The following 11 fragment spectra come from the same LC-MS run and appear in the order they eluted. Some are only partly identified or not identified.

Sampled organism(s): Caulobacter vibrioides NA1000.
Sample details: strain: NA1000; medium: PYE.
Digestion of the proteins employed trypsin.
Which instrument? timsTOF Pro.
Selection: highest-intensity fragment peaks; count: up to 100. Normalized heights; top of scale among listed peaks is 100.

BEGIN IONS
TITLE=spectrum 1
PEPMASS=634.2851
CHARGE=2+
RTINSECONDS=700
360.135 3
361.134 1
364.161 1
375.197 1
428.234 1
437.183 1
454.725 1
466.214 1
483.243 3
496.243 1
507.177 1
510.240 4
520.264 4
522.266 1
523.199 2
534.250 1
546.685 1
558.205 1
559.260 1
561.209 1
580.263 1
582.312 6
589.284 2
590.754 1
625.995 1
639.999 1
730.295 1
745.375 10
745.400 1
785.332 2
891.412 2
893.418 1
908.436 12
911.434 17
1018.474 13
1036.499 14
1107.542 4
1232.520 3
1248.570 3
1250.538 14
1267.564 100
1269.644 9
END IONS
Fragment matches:
ion	m/z
y(3)	483.243
y(4)	582.312
y(5)	745.375
y(6)	908.436
y(6)^2	454.725
y(7)	1036.499
y(8)	1107.542
b(3)	360.135
b(4)	523.199
b(6)	785.332
y(3)-NH3	466.214
y(6)-NH3	891.412
y(7)-NH3^2	510.240
precursor	1267.564
Suggested sequence: C(cam)AQYYVNH(cam)R - leaning

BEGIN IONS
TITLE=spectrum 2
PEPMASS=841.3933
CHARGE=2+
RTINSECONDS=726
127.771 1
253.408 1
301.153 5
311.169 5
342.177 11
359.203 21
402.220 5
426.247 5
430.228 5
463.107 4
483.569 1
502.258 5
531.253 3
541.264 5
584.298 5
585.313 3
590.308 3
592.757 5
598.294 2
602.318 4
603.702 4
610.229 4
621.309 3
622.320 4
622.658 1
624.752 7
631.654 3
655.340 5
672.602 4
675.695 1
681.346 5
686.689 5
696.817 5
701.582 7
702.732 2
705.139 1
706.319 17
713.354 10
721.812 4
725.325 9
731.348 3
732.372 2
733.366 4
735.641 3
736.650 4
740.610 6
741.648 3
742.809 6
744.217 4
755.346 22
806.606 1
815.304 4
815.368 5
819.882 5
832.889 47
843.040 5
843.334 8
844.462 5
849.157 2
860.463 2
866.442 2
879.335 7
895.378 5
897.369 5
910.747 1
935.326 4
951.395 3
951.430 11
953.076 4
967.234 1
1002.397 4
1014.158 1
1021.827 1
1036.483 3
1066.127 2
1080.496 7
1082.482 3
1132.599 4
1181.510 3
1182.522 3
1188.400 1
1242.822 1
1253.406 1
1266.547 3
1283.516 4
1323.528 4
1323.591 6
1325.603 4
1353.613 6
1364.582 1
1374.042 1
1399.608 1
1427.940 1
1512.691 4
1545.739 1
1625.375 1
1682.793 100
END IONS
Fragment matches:
ion	m/z
y(3)	359.203
y(5)	531.253
y(7)	725.325
y(9)	951.430
y(11)	1181.510
y(13)	1353.613
y(15)^2	755.346
b(7)	602.318
b(8)	731.348
b(14)	1323.591
y(3)-NH3	342.177
y(14)-H2O^2	696.817
b(4)-H2O	311.169
b(7)-H2O	584.298
b(8)-H2O	713.354
precursor-NH3^2	832.889
y(11)+i	1182.522
Suggested sequence: TAVGATTEPEHGGDPSR - confident

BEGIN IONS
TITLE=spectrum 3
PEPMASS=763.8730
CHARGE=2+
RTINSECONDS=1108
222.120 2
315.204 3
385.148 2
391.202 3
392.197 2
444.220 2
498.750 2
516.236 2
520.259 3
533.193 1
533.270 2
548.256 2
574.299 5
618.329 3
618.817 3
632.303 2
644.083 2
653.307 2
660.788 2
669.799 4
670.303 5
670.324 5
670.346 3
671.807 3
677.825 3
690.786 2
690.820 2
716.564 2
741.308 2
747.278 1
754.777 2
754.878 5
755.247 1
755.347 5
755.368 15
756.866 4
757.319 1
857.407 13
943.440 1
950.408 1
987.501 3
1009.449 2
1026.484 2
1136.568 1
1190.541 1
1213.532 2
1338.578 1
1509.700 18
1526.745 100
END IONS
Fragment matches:
ion	m/z
y(3)	315.204
y(5)	574.299
y(8)	857.407
y(11)	1136.568
b(3)	391.202
b(5)	533.270
b(6)	670.324
b(13)^2	690.820
b(4)-H2O	444.220
b(5)-NH3	516.236
b(6)-NH3	653.307
precursor-H2O^2	754.878
precursor-NH3^2	755.368
precursor	1526.745
Suggested sequence: QYVAAHPGEVC(cam)PAK - leaning

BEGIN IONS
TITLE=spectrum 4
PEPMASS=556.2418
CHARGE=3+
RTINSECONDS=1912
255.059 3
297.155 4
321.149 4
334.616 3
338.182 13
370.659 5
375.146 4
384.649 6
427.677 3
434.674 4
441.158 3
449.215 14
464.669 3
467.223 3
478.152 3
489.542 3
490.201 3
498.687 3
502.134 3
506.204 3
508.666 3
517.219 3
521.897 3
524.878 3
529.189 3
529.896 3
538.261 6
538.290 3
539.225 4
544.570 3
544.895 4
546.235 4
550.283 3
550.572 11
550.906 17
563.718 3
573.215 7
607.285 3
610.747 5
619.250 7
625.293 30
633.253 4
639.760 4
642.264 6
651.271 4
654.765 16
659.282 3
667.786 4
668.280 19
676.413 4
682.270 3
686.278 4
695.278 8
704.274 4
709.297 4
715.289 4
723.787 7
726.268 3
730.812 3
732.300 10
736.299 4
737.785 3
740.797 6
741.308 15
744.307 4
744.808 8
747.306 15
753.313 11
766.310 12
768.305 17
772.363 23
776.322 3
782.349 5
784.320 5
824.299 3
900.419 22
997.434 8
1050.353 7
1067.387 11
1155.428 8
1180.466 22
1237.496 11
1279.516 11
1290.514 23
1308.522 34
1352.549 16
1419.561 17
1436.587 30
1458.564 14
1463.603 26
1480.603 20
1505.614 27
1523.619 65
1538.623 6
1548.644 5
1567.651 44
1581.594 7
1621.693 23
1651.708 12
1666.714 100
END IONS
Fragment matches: -
Suggested sequence: no confident match

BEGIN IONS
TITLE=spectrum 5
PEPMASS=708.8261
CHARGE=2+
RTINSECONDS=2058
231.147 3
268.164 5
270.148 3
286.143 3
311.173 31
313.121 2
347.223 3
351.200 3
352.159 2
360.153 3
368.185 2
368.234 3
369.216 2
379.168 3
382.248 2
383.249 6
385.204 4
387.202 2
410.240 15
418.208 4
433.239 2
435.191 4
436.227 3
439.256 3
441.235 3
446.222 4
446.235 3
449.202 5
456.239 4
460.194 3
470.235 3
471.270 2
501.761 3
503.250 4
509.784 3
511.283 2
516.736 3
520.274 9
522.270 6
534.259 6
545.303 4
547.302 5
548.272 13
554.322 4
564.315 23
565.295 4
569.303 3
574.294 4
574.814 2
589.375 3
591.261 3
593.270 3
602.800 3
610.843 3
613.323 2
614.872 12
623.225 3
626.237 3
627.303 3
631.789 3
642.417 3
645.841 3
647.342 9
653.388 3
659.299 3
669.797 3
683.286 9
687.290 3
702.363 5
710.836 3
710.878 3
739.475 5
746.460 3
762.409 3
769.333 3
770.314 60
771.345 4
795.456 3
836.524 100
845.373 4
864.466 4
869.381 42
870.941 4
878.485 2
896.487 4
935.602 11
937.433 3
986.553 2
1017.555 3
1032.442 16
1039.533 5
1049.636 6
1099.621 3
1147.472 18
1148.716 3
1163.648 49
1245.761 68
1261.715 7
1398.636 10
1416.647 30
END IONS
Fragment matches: -
Suggested sequence: unassigned

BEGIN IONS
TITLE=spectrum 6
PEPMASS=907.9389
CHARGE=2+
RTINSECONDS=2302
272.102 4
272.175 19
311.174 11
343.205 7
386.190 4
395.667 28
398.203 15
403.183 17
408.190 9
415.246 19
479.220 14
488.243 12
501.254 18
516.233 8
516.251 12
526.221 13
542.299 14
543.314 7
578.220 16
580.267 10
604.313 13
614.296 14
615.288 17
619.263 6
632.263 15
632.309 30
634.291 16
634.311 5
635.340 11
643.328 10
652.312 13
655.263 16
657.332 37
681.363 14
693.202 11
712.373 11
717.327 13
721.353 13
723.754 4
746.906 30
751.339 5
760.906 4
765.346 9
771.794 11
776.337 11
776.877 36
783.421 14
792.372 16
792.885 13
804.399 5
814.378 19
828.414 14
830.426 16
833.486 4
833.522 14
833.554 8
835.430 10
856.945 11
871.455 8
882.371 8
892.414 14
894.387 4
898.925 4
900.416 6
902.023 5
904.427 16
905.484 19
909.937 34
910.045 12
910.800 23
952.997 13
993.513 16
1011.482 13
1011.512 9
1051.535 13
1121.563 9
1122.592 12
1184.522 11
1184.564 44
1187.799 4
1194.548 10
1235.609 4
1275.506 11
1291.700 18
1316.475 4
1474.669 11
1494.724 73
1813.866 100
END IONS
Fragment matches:
ion	m/z
y(2)	272.175
y(3)	343.205
y(5)	542.299
y(6)	657.332
y(7)	804.399
y(10)	1121.563
y(12)	1235.609
y(15)^2	776.877
b(4)	479.220
b(5)	580.267
b(8)	765.346
b(10)	1011.482
b(6)-H2O	619.263
b(9)-H2O	894.387
precursor-H2O^2	898.925
Suggested sequence: YVSETGGAFVFDQAAPR - fairly confident

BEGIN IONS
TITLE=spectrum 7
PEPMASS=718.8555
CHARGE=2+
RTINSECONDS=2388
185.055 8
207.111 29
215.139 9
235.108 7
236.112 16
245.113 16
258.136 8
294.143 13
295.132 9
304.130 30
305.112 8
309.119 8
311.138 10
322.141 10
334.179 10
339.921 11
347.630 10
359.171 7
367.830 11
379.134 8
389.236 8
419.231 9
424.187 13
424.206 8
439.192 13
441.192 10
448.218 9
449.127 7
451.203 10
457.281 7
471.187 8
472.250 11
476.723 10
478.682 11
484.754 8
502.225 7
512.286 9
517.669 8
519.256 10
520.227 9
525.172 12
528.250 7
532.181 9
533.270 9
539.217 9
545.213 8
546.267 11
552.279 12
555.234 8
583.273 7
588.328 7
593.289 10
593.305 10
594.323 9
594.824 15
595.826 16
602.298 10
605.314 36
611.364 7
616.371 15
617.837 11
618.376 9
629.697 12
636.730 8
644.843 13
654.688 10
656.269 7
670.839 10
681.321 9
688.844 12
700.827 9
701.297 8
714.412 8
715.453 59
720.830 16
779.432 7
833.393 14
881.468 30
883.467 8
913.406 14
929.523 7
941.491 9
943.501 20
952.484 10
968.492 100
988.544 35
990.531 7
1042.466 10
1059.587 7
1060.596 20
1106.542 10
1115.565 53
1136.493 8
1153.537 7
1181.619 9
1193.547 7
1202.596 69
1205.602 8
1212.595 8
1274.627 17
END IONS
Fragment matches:
ion	m/z
y(3)	389.236
y(5)	605.314
y(7)	881.468
y(8)	968.492
y(8)^2	484.754
y(9)	1115.565
y(10)	1202.596
b(2)	235.108
b(3)	322.141
y(10)-NH3^2	593.289
b(3)-H2O	304.130
b(4)-H2O	451.203
b(6)-H2O	701.297
a(2)	207.111
a(3)	294.143
Suggested sequence: YASFSYIDTELK - confident

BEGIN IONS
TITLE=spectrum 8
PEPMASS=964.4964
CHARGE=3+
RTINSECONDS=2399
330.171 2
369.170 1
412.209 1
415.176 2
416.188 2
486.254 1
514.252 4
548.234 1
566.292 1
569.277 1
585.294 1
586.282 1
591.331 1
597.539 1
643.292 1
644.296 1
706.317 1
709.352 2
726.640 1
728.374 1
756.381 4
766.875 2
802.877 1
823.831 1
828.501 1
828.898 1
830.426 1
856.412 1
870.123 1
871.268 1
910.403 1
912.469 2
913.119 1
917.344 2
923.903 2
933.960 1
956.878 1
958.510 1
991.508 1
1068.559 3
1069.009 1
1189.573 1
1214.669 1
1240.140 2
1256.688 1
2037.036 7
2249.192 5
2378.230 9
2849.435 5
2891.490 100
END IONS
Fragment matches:
ion	m/z
y(15)^2	933.960
y(17)	2037.036
y(18)^2	1068.559
y(19)	2249.192
y(20)	2378.230
b(5)	514.252
b(6)	643.292
b(7)	756.381
b(9)	912.469
b(11)^2	591.331
a(5)	486.254
precursor	2891.490
Suggested sequence: VGEEVEIVGIRPVQK(cam)TTC(cam)TGVEMFR - doubtful

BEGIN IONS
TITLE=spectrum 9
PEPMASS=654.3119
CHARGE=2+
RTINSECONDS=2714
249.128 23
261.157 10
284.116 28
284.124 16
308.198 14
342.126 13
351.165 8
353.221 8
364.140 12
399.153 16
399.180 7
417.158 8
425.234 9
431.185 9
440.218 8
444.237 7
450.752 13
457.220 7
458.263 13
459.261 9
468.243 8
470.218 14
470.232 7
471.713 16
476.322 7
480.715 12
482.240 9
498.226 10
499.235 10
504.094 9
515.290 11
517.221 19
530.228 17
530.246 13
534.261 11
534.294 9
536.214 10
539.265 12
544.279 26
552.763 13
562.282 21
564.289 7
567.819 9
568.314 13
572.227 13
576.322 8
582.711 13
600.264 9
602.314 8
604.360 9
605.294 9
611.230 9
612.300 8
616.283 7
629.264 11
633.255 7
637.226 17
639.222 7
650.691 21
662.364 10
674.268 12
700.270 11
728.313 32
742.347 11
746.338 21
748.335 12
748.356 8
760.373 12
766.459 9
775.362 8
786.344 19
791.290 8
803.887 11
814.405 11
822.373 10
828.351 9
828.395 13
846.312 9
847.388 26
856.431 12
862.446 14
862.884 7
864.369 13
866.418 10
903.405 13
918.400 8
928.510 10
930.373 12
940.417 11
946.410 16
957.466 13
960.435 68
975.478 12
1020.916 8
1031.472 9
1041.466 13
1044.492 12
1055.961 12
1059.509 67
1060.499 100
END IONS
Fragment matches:
ion	m/z
y(2)	249.128
y(5)	534.261
y(7)	746.338
y(8)	847.388
b(2)	261.157
b(5)	562.282
b(8)	903.405
b(9)	960.435
b(10)	1059.509
b(5)-H2O	544.279
a(5)	534.294
int. PDEG	399.153
int. PDEGVM	629.264
Suggested sequence: LFAETPDEGVMV - confident

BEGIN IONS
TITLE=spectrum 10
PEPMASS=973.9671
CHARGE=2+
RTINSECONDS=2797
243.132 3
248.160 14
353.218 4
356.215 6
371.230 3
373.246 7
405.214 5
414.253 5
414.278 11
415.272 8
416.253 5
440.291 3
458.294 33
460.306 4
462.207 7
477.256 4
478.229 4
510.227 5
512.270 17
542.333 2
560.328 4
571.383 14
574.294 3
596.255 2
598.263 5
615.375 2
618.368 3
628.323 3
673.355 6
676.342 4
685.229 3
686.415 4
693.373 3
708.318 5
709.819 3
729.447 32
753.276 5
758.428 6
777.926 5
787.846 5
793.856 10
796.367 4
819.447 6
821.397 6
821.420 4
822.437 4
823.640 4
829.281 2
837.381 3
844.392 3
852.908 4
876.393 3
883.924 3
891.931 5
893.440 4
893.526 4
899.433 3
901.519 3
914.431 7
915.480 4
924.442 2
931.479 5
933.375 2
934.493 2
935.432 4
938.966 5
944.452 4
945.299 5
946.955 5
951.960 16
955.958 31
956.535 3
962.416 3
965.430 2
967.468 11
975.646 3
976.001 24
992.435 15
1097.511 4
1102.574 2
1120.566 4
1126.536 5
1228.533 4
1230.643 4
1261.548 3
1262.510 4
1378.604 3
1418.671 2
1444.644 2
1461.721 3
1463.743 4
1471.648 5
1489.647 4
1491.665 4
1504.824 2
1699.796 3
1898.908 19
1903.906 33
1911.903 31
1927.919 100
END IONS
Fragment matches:
ion	m/z
y(2)	248.160
y(4)	458.294
y(5)	571.383
y(6)	686.415
y(10)	1126.536
y(14)^2	796.367
y(15)^2	852.908
b(2)	243.132
b(3)	356.215
b(7)	821.397
b(11)	1261.548
b(13)	1489.647
b(15)	1699.796
y(4)-H2O	440.291
y(14)-NH3^2	787.846
y(15)-NH3^2	844.392
b(5)-H2O	512.270
b(13)-H2O	1471.648
Suggested sequence: ELLSSYQFPGDDIPITK with an aluminium ion in place of three protons (+23.958 Da) (unlocalised) - tentative

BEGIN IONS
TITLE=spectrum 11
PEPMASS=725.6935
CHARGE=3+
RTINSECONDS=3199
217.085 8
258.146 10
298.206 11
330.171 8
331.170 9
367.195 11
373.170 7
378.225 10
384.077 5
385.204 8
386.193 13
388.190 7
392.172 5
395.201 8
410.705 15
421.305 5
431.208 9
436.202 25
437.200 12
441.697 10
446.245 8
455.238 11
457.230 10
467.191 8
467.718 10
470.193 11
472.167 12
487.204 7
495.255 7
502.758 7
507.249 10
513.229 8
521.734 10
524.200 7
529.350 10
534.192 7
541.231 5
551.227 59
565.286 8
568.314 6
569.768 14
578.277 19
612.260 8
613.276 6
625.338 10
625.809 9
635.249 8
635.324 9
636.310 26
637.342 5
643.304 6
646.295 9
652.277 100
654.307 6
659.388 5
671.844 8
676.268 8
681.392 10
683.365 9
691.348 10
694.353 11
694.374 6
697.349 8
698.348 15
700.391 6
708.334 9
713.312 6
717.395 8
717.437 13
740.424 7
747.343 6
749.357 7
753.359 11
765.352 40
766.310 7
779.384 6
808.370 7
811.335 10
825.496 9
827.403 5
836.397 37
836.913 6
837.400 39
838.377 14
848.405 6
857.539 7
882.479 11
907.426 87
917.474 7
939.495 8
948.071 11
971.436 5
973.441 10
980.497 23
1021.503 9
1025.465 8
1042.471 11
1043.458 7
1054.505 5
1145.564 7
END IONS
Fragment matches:
ion	m/z
y(3)	436.202
y(4)	551.227
y(5)	652.277
y(6)	765.352
y(7)	836.397
y(8)	907.426
b(2)	217.085
b(3)	330.171
b(4)	431.208
b(6)	643.304
b(9)	971.436
b(10)	1042.471
y(4)-NH3	534.192
y(5)-NH3	635.249
y(6)-H2O	747.343
y(13)-NH3^2	694.353
b(7)-H2O	753.359
b(10)-NH3	1025.465
int. PDQE	470.193
int. PDQEA	541.231
y(7)+i	837.400
Suggested sequence: TDLTPDQEAALLAALTDTC(cam)R - confident